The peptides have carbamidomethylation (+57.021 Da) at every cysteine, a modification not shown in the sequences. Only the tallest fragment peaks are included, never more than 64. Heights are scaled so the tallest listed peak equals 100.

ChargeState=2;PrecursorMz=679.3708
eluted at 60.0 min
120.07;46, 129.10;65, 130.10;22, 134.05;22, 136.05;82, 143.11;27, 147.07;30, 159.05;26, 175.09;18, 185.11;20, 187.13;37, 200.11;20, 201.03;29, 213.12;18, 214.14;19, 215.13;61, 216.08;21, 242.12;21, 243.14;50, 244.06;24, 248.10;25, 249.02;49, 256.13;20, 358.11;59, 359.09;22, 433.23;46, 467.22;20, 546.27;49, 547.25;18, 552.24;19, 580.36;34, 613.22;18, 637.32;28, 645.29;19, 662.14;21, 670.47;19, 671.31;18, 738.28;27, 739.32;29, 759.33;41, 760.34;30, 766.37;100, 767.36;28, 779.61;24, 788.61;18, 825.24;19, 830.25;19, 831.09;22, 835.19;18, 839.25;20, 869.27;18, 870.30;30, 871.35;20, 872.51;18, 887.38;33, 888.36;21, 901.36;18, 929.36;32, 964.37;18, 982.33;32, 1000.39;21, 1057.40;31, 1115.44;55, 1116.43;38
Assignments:
* 147.07 = y1+ +K
* 248.10 = y2+ +T
* 433.23 = y4+ +GQ
* 546.27 = y5+ +L
* 645.29 = y6+ +V
* 759.33 = y7+ +N
* 887.38 = y8+ +Q
* 1000.39 = y9+ +L
* 1115.44 = y10+ +D
* 243.14 = b2+ +IE
* 358.11 = b3+ +D
* 982.33 = b9+
* 129.10 = y1-H2O+
* 964.37 = b9-H2O+
* 215.13 = a2+
* 670.47 = precursor-H2O++
* 547.25 = y5+ iso1
* 888.36 = y8+ iso1
* 1116.43 = y10+ iso1
Possible sequences:
- IEDLQNVLGQTK | 99%
Molecular formula: C58H100N16O21 | Matched intensity: 36% | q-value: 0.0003 | Source protein: V-type proton ATPase subunit a (A0A913XJT6) | Protein's organism: Exaiptasia diaphana | Observed mass: 1356.727 Da | Stretches of unproven order: I1-E2

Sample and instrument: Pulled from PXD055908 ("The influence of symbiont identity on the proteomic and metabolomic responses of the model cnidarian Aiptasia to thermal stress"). Species: Exaiptasia diaphana. Experimental condition: material: host tissue fraction (symbionts removed). enzyme=trypsin. Instrument: Orbitrap Fusion Lumos (fragmentation by HCD). The fragment scans are low resolution (about ±0.5 m/z).